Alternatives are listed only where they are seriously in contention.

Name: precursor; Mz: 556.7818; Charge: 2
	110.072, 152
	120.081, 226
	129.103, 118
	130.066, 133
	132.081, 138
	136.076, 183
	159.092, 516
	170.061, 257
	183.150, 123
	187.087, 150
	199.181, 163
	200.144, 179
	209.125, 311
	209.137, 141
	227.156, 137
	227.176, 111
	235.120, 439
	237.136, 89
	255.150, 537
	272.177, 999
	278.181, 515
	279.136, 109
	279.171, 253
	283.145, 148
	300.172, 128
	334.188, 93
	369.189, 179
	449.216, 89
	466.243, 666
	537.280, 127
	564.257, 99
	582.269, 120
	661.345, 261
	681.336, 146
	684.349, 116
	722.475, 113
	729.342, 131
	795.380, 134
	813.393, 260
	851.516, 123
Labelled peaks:
ion	m/z
y3 +HVN	369.189
y4 +P	466.243
y5 +A	537.280
y6 +F	684.349
y7 +E	813.393
b2 +WI	300.172
y4-NH3	449.216
y7-H2O	795.380
a2	272.177
int PH	235.120
int HV	237.136
int PHV	334.188
imm. H	110.072
imm. F	120.081
imm. W	159.092
Match: WIEFAPHVN - 99%
Chemical formula: C54H73N13O13 | Bond coverage: 5 of 8 | From protein: NADH dehydrogenase [ubiquinone] 1 alpha subcomplex subunit 12 (ND-B17.2, Q9VQD7) | Position in protein: 64-72 | Taxon: Drosophila melanogaster

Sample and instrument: Material from Drosophila melanogaster was analysed. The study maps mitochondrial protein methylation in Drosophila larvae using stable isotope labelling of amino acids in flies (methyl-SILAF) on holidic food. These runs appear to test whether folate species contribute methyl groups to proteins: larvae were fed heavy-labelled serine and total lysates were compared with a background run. Enzyme used for proteolysis: trypsin. Fragmentation mode: HCD.